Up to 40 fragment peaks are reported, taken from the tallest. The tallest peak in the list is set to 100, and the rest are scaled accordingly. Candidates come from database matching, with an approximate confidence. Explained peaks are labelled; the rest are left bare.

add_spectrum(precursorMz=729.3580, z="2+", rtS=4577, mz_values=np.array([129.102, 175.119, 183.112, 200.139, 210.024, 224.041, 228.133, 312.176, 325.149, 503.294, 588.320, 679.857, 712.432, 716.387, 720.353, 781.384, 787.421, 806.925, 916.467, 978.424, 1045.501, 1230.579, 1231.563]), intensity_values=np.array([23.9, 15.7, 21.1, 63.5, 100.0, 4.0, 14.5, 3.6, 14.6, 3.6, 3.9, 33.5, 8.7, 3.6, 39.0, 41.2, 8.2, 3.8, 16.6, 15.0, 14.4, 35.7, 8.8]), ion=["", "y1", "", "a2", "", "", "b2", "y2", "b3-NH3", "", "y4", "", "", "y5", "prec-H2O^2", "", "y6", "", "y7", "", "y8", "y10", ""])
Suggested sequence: QVNAEEAQYLHR
Posterior probability: 99%
Formula: C62H96N20O21
Calculated monoisotopic mass: 1456.7059 Da

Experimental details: Source species: Pseudomonas putida KT2440. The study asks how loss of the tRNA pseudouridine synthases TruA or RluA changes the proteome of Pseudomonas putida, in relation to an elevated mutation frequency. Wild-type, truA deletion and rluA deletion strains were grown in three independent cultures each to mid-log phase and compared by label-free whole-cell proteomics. Recorded for this sample: strain: PaW85 (KT2440 isogenic); material: whole cells; genotype: rluA deletion; medium: M9 glucose + casamino acids; time: mid-log phase. Protein cleavage by trypsin. Instrument used: LTQ Orbitrap XL.